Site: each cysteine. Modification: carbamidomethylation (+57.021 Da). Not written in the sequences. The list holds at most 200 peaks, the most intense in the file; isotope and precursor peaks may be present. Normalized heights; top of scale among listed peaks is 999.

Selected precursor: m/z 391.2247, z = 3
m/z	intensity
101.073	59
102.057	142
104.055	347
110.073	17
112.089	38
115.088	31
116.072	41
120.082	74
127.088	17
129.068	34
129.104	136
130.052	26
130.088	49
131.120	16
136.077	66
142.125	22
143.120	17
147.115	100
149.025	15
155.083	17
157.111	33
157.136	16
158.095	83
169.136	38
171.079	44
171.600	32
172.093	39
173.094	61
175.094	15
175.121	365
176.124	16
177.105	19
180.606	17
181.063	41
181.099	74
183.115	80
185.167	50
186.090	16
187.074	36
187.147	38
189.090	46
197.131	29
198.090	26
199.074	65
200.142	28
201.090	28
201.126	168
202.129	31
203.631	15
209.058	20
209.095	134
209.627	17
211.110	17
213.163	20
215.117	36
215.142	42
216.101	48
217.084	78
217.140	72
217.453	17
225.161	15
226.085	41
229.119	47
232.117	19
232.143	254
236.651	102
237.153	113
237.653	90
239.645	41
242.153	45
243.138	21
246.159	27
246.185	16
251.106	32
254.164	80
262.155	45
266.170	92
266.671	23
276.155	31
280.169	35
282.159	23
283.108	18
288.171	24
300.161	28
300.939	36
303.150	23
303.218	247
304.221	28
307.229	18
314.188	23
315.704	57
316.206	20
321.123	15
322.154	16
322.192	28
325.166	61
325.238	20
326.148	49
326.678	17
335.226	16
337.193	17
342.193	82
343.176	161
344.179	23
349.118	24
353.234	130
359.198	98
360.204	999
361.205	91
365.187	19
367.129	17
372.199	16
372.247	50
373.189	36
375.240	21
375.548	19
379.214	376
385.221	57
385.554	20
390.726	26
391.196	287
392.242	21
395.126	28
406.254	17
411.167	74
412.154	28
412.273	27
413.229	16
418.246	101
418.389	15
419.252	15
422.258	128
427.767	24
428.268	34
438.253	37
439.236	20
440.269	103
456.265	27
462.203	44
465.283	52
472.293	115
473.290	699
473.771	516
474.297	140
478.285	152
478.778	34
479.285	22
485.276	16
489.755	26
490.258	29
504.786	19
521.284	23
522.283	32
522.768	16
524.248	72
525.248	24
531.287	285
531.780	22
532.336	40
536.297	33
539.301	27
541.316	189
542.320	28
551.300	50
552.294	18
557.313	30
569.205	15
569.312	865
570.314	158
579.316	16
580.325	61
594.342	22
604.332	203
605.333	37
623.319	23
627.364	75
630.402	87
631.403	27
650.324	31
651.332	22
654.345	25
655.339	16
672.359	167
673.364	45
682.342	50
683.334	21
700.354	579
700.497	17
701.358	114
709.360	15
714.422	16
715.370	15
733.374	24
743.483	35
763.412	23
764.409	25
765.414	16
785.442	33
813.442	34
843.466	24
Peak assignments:
a1	101.07
immonium E	102.06
immonium R-NH3	112.09
y1-H2O	157.11
y1-NH3	158.10
y1	175.12
y1 isotope	176.12
y3^2	209.63
a2	215.12
b2-NH3	226.09
y4^2	266.17
y4^2 isotope	266.67
b3-NH3	283.11
y2	303.22
y2 isotope	304.22
y5^2	315.70
y5^2 isotope	316.21
y6^2	372.25
parent-H2O^3	385.22
parent-H2O^3 isotope	385.55
b4-H2O	411.17
b4-NH3	412.15
y3	418.25
y3 isotope	419.25
y7-H2O^2	427.77
y8^2	465.28
b5-H2O	524.25
b5-H2O isotope	525.25
b6-H2O	623.32
y5	630.40
y5 isotope	631.40
y6	743.48
Assignment: QNGELVLDKR
Estimated confidence: 85%
Elemental formula: C49H86N16O17; Calculated mass: 1170.6357 Da; Precursor mass error: +14.1 ppm; Cleavages seen: 7 of 9

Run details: Conditions of this sample: material: bacterial cells; medium: meat simulation medium; time: exponential growth phase. The sample was digested using trypsin. The measurements used Q Exactive HF-X as the mass spectrometer and HCD for fragmentation.